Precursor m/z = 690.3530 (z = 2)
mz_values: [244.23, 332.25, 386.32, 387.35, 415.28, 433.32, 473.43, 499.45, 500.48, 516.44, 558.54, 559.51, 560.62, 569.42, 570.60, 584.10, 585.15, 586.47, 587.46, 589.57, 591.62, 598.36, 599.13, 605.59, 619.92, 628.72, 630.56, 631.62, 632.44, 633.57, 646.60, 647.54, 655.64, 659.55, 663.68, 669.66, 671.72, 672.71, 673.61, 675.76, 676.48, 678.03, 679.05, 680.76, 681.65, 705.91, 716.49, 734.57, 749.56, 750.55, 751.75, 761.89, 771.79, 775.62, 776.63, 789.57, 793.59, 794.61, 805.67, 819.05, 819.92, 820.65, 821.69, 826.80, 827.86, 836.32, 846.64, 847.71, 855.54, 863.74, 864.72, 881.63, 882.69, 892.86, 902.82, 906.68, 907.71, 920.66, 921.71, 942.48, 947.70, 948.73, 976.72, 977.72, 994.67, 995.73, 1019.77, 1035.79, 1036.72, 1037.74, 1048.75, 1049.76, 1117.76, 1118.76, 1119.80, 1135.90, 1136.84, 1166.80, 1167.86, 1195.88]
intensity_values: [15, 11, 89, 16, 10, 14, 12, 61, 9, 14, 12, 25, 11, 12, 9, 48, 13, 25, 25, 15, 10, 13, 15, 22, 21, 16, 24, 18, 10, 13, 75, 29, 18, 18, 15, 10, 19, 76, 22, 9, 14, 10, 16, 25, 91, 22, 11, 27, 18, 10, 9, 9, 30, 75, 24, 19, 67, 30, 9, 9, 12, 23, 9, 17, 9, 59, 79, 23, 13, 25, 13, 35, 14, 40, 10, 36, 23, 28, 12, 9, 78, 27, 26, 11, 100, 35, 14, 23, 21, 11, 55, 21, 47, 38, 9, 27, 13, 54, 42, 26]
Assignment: SPFTTAEFLPNR
Match probability: 99%
Modified residues: none
Molecular formula: C63H94N16O19
Monoisotopic mass: 1378.6881 Da
Precursor mass error: +2.4 ppm
Share of listed intensity explained: 41%
Bond coverage: 8 of 11
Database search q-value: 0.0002
Observed mass: 1378.691 Da
Residues whose order the peaks leave open: S1-P2, P10-R12
Peaks accounted for:
332.25 b3
386.32 y3
387.35 y3 M+1
415.28 b4-18
433.32 b4
499.45 y4
500.48 y4 M+1
516.44 b5-18
646.60 y5
647.54 y5 M+1
681.65 prec-18^2
716.49 b7-18
734.57 b7
775.62 y6
776.63 y6 M+1
846.64 y7
847.71 y7 M+1
881.63 b8
882.69 b8 M+1
947.70 y8
948.73 y8 M+1
994.67 b9
995.73 b9 M+1
1048.75 y9
1049.76 y9 M+1
1195.88 y10

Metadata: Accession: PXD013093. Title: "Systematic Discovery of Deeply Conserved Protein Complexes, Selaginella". Sampled organism(s): Selaginella moellendorffii. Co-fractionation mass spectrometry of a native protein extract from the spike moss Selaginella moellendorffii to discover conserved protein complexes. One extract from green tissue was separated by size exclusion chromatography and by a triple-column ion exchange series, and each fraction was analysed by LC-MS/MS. Sample conditions: run type: fraction series; material: green tissue; extract: native protein extract, size exclusion chromatography; fraction: SEC fraction 04. The enzyme used for digestion was trypsin. The peptides were measured on Orbitrap Fusion Lumos. Expect fragment mass errors of up to 0.5 m/z.